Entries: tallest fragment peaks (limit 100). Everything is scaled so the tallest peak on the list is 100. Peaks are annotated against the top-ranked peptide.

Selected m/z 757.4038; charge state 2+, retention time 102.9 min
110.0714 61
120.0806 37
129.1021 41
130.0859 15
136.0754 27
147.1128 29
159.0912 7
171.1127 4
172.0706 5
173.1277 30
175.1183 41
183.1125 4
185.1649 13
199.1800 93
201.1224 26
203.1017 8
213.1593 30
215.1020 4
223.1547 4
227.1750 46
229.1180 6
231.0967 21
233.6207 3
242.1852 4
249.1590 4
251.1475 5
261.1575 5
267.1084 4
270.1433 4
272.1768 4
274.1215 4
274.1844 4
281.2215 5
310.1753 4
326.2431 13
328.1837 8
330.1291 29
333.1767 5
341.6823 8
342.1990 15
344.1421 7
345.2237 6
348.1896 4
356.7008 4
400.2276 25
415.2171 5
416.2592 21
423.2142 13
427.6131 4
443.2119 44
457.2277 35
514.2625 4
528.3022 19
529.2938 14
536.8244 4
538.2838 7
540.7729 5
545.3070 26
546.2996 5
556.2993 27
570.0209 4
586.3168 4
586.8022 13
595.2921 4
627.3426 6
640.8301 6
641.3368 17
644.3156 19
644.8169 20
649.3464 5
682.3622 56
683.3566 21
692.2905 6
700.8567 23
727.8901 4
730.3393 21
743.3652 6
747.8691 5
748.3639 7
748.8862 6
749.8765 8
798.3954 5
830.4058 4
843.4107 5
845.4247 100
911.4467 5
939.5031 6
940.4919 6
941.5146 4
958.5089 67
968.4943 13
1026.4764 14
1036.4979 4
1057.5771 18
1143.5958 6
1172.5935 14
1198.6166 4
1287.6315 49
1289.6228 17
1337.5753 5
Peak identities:
- 110.07: Imm-H
- 136.08: Imm-Y
- 171.11: internal AV
- 175.12: y1+
- 185.16: internal VI-CO
- 199.18: a2+
- 201.12: internal ID-CO
- 213.16: internal VI
- 215.10: internal DV
- 227.18: b2+
- 229.12: internal ID
- 267.11: internal HE
- 274.18: y2+
- 328.18: internal DVI
- 330.13: internal DDV
- 333.18: y6-NH3++
- 341.68: y6++
- 342.20: b3+
- 344.14: internal IDD
- 345.22: y3+
- 416.26: y4+
- 423.21: y7++
- 443.21: internal IDDV
- 457.23: b4+
- 528.30: a5+
- 529.29: y9++
- 538.28: b5-H2O+
- 540.77: b9-H2O++
- 545.31: y5+
- 556.30: b5+
- 586.80: y10++
- 644.32: y11++
- 644.82: y11++ M+1
- 682.36: y6+
- 700.86: y12++
- 748.89: prec-NH3++
- 845.42: y7+
- 940.49: y8-H2O+
- 958.51: y8+
- 1057.58: y9+
- 1172.59: y10+
- 1287.63: y11+
Ranking:
- LIDDVIYHEAAVR, probability 99%
Error: -0.4 ppm
Matched intensity: 66%
Backbone bonds with an ion: 12 of 12
Residues whose order the peaks leave open: none

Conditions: Sample origin: Homo sapiens. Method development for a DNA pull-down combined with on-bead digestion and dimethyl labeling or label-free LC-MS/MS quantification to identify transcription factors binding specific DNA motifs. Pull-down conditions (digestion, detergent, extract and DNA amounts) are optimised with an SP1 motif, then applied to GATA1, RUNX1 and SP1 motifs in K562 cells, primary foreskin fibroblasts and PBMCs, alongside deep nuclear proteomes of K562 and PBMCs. Sample conditions: strain: K562; treatment: none (nuclear proteome); extract: nuclear extract, FASP digest; method: label-free, SAX fractionation; fraction: SAX pH 6. Peptides were fragmented with HCD.